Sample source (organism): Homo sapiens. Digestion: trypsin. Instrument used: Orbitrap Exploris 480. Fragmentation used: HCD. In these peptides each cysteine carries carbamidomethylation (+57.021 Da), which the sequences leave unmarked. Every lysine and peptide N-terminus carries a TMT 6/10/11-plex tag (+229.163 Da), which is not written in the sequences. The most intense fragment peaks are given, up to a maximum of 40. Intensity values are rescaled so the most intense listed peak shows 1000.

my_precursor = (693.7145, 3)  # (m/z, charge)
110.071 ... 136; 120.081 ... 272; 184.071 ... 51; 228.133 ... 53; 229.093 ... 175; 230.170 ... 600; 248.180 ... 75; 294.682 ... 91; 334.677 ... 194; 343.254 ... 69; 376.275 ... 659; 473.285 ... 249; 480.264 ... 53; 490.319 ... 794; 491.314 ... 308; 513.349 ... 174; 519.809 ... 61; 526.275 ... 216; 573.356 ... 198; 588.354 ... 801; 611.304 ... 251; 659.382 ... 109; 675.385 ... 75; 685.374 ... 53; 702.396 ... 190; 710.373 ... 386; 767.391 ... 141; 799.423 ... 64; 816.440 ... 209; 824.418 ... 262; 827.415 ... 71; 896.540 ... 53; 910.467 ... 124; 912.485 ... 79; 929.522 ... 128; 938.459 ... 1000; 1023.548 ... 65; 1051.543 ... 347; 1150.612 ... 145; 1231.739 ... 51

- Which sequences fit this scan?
  YSMVGGNLVINNPDK
Certainty: 99%

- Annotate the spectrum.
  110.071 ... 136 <?>; 120.081 ... 272 <?>; 184.071 ... 51 <?>; 228.133 ... 53 <int NL>; 229.093 ... 175 <int NN>; 230.170 ... 600 <intact tag>; 248.180 ... 75 <?>; 294.682 ... 91 <y3++>; 334.677 ... 194 <?>; 343.254 ... 69 <?>; 376.275 ... 659 <y1>; 473.285 ... 249 <?>; 480.264 ... 53 <b2>; 490.319 ... 794 <?>; 491.314 ... 308 <?>; 513.349 ... 174 <?>; 519.809 ... 61 <?>; 526.275 ... 216 <?>; 573.356 ... 198 <?>; 588.354 ... 801 <y3>; 611.304 ... 251 <b3>; 659.382 ... 109 <?>; 675.385 ... 75 <?>; 685.374 ... 53 <?>; 702.396 ... 190 <y4>; 710.373 ... 386 <b4>; 767.391 ... 141 <b5>; 799.423 ... 64 <?>; 816.440 ... 209 <y5>; 824.418 ... 262 <b6>; 827.415 ... 71 <?>; 896.540 ... 53 <?>; 910.467 ... 124 <a7>; 912.485 ... 79 <?>; 929.522 ... 128 <y6>; 938.459 ... 1000 <b7>; 1023.548 ... 65 <a8>; 1051.543 ... 347 <b8>; 1150.612 ... 145 <b9>; 1231.739 ... 51 <?>

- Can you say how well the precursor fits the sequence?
  With a calculated m/z of 693.7151, the error comes to -0.9 ppm.

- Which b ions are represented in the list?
  b2, b3, b4, b5, b6, b7, b8 and b9.